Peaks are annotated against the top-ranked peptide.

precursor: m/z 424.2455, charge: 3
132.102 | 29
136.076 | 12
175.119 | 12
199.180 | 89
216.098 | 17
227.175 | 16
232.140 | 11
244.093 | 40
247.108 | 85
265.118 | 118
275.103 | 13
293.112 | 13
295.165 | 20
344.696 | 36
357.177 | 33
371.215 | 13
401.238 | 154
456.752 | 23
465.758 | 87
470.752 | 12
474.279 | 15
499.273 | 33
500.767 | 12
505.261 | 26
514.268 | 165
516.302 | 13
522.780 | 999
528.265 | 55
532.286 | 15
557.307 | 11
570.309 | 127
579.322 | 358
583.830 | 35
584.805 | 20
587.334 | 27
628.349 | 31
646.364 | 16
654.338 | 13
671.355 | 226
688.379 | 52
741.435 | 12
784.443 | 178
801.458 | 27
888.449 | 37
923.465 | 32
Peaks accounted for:
175.119,y1
199.180,a2
216.098,NE-CO internal
227.175,b2
232.140,y2
244.093,NE internal
344.696,y6²⁺
357.177,INE internal
371.215,y3-NH3
401.238,y7²⁺
456.752,y8-H2O²⁺
465.758,y8²⁺
499.273,y4-NH3
514.268,y9-NH3²⁺
516.302,y4
522.780,y9²⁺
570.309,y5-NH3
579.322,y10²⁺
587.334,y5
671.355,y6-NH3
688.379,y6
784.443,y7-NH3
Call: LINELTAQRGR (high)
Formula: C53H95N19O17 | Calculated monoisotopic mass: 1269.7153 Da | Matched intensity: 80% | Order not fixed by the main ion series: Q8-R9

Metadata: This one is from Mus musculus. This study follows the proteome of the mouse mandible (dentary) through post-mortem time to see which cellular pathways persist or change after death. Dentaries from adult male mice kept at 21 °C after death were collected at 1, 3, 6, 24, 96, 168 and 720 h post-mortem, with three or four dentaries per time point, and compared by label-free spectral counting. Experimental condition: strain: CBB6F1; material: mandible (dentary); genotype: wild type; treatment: post-mortem at 21 °C; time: 24 h post-mortem. Proteins were digested with trypsin. The mass spectrometer was Q Exactive.